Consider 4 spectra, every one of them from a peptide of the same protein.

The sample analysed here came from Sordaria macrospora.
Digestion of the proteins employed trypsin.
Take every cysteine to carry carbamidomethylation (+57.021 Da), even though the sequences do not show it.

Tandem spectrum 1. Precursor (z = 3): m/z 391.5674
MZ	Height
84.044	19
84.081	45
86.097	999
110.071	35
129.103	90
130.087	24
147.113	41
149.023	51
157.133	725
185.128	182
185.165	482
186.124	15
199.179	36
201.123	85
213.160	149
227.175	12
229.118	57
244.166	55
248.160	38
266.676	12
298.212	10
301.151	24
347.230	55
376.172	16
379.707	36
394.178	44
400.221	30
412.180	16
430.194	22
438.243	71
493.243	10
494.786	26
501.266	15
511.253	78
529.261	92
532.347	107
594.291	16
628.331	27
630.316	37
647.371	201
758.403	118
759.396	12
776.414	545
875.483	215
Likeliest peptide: AIIVEDGKVTK
Reliability: 0.99
Close rivals: none
Fragment ions:
| m/z | ion |
|---|---|
| 147.113 | y1 |
| 248.160 | y2 |
| 347.230 | y3 |
| 532.347 | y5 |
| 266.676 | y5^2 |
| 647.371 | y6 |
| 776.414 | y7 |
| 875.483 | y8 |
| 438.243 | y8^2 |
| 494.786 | y9^2 |
| 185.128 | b2 |
| 298.212 | b3 |
| 129.103 | y1-H2O |
| 130.087 | y1-NH3 |
| 758.403 | y7-H2O |
| 379.707 | y7-H2O^2 |
| 157.133 | a2 |
| 185.165 | IV-CO internal |
| 186.124 | GK internal |
| 199.179 | II-CO internal |
| 201.123 | VT internal |
| 213.160 | IV internal |
| 227.175 | II internal |
| 229.118 | VE internal |
| 301.151 | DGK internal |
| 400.221 | DGKV internal |
| 430.194 | EDGK internal |
| 84.044 | immonium E-H2O |
| 84.081 | immonium K-NH3 |
| 86.097 | immonium L/I |

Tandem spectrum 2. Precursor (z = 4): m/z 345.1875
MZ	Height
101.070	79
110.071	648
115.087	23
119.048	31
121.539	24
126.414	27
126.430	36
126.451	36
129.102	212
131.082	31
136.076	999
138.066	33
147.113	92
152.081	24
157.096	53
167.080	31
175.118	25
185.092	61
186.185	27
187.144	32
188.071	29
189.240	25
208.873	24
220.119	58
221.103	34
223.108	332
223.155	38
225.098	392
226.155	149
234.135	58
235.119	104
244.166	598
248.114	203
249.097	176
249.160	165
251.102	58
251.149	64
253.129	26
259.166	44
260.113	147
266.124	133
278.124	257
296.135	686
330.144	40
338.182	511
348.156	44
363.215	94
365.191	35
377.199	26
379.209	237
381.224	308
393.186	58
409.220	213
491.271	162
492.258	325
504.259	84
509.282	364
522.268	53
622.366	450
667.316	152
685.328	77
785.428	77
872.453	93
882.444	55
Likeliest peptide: ASHIPSYIQHPK
Reliability: 0.99
Close rivals: none
Fragment ions:
| m/z | ion |
|---|---|
| 147.113 | y1 |
| 244.166 | y2 |
| 381.224 | y3 |
| 509.282 | y4 |
| 622.366 | y5 |
| 785.428 | y6 |
| 872.453 | y7 |
| 296.135 | b3 |
| 409.220 | b4 |
| 129.102 | y1-H2O |
| 226.155 | y2-H2O |
| 363.215 | y3-H2O |
| 491.271 | y4-H2O |
| 492.258 | y4-NH3 |
| 278.124 | b3-H2O |
| 131.082 | a2 |
| 157.096 | PS-CO internal |
| 167.080 | PS-H2O internal |
| 185.092 | PS internal |
| 223.108 | SY-CO internal |
| 223.155 | HI-CO internal |
| 225.098 | SH internal |
| 235.119 | HP internal |
| 251.102 | SY internal |
| 251.149 | HI internal |
| 266.124 | QH internal |
| 330.144 | PSY-H2O internal |
| 338.182 | SHI internal |
| 348.156 | PSY internal |
| 379.209 | IQH internal |
| 101.070 | immonium Q |
| 110.071 | immonium H |
| 136.076 | immonium Y |

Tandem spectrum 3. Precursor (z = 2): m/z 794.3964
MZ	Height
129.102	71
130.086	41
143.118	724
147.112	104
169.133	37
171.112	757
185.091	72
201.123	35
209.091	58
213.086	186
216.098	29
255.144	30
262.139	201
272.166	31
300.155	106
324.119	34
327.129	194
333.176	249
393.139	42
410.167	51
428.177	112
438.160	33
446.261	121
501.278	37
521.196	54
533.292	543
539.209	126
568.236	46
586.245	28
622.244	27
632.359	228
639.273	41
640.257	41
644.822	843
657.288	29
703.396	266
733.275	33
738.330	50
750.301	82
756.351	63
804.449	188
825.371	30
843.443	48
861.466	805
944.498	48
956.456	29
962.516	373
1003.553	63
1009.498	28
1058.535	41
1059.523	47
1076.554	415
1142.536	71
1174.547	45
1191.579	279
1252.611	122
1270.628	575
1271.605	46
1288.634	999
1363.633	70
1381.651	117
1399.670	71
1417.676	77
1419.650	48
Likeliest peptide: AVEPDNTGTAVSLADK
Reliability: 0.99
Close rivals: none
Fragment ions:
| m/z | ion |
|---|---|
| 147.112 | y1 |
| 262.139 | y2 |
| 333.176 | y3 |
| 446.261 | y4 |
| 533.292 | y5 |
| 632.359 | y6 |
| 703.396 | y7 |
| 804.449 | y8 |
| 861.466 | y9 |
| 962.516 | y10 |
| 1076.554 | y11 |
| 1191.579 | y12 |
| 1288.634 | y13 |
| 644.822 | y13^2 |
| 1417.676 | y14 |
| 171.112 | b2 |
| 300.155 | b3 |
| 1142.536 | b12 |
| 129.102 | y1-H2O |
| 130.086 | y1-NH3 |
| 944.498 | y10-H2O |
| 1058.535 | y11-H2O |
| 1059.523 | y11-NH3 |
| 1174.547 | y12-NH3 |
| 1270.628 | y13-H2O |
| 1271.605 | y13-NH3 |
| 1399.670 | y14-H2O |
| 143.118 | a2 |
| 185.091 | PD-CO internal |
| 201.123 | SL internal |
| 213.086 | PD internal |
| 216.098 | NT internal |
| 327.129 | PDN internal |
| 428.177 | PDNT internal |
| 586.245 | PDNTGT internal |

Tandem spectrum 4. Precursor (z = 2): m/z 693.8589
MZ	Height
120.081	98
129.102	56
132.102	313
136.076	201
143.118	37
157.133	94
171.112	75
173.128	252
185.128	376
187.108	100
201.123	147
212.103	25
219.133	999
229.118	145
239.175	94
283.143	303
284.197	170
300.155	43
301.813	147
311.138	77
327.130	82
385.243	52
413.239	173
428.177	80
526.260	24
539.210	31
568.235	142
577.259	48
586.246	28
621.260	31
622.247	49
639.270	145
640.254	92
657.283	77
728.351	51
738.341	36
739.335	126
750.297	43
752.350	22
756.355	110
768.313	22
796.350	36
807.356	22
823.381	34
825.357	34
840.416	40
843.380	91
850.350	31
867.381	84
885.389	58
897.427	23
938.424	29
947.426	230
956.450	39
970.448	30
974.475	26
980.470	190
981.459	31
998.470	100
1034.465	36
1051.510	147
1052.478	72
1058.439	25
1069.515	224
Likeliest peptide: IAVEPDNTGTAVSL
Reliability: 0.99
Close rivals: none
Fragment ions:
| m/z | ion |
|---|---|
| 132.102 | y1 |
| 219.133 | y2 |
| 974.475 | y10 |
| 185.128 | b2 |
| 284.197 | b3 |
| 413.239 | b4 |
| 840.416 | b8 |
| 897.427 | b9 |
| 998.470 | b10 |
| 1069.515 | b11 |
| 201.123 | y2-H2O |
| 823.381 | b8-NH3 |
| 980.470 | b10-H2O |
| 981.459 | b10-NH3 |
| 1051.510 | b11-H2O |
| 157.133 | a2 |
| 385.243 | a4 |
| 143.118 | AV-CO internal |
| 171.112 | AV internal |
| 187.108 | VS internal |
| 229.118 | VE internal |
| 300.155 | AVE internal |
| 327.130 | PDN internal |
| 428.177 | PDNT internal |
| 586.246 | PDNTGT internal |

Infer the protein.
Thioredoxin domain-containing protein (SMACR_05911, A0A8S9A200).

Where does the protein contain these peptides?
ASHIPSYIQHPK (79-90), AIIVEDGKVTK (156-166), IAVEPDNTGTAVSL (167-180), AVEPDNTGTAVSLADK (168-183).

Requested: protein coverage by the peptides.
Out of 186 residues, 40; that is 22%.